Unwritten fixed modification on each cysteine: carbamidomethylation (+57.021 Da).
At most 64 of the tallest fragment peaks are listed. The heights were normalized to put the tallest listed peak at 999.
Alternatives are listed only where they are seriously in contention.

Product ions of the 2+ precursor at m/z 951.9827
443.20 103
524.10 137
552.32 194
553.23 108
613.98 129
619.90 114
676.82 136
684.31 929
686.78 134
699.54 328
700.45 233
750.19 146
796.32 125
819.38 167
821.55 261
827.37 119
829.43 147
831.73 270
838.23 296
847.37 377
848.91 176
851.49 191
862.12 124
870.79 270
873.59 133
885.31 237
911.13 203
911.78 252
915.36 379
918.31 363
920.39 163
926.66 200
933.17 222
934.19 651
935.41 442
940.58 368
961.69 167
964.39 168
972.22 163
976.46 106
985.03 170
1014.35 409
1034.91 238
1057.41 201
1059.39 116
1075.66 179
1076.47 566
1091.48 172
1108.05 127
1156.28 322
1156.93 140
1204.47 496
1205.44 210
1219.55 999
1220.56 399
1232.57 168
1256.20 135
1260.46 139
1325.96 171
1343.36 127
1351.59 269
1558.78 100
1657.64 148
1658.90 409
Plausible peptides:
- [Gln->pyro-Glu]-QVLDLFQDNYPELVAR [99%]
Modified residues: cyclisation to pyroglutamate on the N-terminus; Theoretical neutral mass: 1901.9523 Da; Mass error: -0.8 ppm; Matched intensity: 31%; Cleavages seen: 7 of 15; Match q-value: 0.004; Residues whose order the peaks leave open: Q1-L5, D8-N9, P11-L13, A15-R16
Peaks accounted for: 552.32 b5, 684.31 y6, 827.37 b7, 829.43 y7-H2O, 847.37 y7, 1076.47 y9, 1204.47 y10, 1205.44 y10 iso1, 1219.55 b10, 1220.56 b10 iso1, 1351.59 y11, 1558.78 b13, 1657.64 b14

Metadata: The protease here was trypsin. The peptide ions were fragmented by CID. The fragment scans are low resolution (about ±0.5 m/z).